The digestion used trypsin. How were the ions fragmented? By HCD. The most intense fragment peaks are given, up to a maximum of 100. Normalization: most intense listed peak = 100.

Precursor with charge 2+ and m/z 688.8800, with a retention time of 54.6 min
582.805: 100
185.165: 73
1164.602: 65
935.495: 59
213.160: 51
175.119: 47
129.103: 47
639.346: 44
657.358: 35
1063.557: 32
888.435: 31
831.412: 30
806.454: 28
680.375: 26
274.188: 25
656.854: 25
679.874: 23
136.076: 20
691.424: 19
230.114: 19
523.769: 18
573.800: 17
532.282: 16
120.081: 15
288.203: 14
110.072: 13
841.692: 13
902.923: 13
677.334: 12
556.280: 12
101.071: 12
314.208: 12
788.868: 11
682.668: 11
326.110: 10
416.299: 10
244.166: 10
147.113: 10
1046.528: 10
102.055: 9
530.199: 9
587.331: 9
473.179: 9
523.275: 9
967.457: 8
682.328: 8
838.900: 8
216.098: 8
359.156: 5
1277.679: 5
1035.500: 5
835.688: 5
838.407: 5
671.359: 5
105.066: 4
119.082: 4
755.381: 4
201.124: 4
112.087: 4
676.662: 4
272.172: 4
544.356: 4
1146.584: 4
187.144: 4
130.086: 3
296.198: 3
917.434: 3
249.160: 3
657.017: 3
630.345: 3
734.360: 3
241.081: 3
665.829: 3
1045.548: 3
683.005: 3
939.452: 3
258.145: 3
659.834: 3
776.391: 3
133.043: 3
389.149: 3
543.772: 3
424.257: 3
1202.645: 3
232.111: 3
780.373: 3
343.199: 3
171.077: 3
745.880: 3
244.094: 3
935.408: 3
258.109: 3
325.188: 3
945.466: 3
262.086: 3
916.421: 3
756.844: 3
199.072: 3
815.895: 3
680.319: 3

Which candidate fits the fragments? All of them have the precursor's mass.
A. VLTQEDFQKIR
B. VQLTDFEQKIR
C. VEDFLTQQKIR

Option A: VLTQEDFQKIR.

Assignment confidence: 99%
Peak annotations:
y9++	582.81
a2+	185.17
y9+	1164.60
y7+	935.50
b2+	213.16
y1+	175.12
y10++	639.35
y8+	1063.56
y6+	806.45
parent-NH3++	680.38
parent-H2O++	679.87
y5+	691.42
TQ internal	230.11
y8-NH3++	523.77
y9-H2O++	573.80
y8++	532.28
imm F	120.08
y2+	288.20
imm Q	101.07
b3+	314.21
y3+	416.30
y8-NH3+	1046.53
imm E	102.06
y8-H2O++	523.28
TQE internal	359.16
y10+	1277.68
imm R-NH3	112.09
y4+	544.36
y9-H2O+	1146.58
b3-H2O+	296.20
y10-H2O++	630.35
y8-H2O+	1045.55
b4-H2O+	424.26
b10+	1202.65
LTQ internal	343.20
QE internal	258.11
LTQ-H2O internal	325.19